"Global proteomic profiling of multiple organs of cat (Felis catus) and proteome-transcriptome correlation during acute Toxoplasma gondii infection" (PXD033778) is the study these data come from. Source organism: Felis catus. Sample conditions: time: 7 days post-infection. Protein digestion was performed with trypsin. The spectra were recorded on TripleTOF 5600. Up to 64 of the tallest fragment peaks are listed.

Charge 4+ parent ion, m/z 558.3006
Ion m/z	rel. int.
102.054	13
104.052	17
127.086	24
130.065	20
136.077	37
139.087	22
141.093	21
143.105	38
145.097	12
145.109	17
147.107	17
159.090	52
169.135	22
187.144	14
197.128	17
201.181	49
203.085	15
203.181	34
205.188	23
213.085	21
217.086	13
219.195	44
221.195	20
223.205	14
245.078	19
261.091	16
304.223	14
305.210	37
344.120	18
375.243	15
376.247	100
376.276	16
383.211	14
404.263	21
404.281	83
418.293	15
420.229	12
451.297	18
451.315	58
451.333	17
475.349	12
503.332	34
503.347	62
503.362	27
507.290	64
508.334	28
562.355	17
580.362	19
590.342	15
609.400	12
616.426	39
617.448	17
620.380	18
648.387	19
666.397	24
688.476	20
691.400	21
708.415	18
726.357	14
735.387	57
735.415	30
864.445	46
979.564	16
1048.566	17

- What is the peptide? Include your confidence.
  #1 [iTRAQ8plex]-AMLDELAMETLQEK[iTRAQ8plex] (0.99)

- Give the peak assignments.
    102.054 Imm-E
  104.052 Imm-M
  376.247 b1
  451.315 y1
  507.290 b2
  562.355 y2-H2O
  580.362 y2
  620.380 b3
  691.400 y3-NH3
  708.415 y3
  735.415 b4
  864.445 b5
  1048.566 b7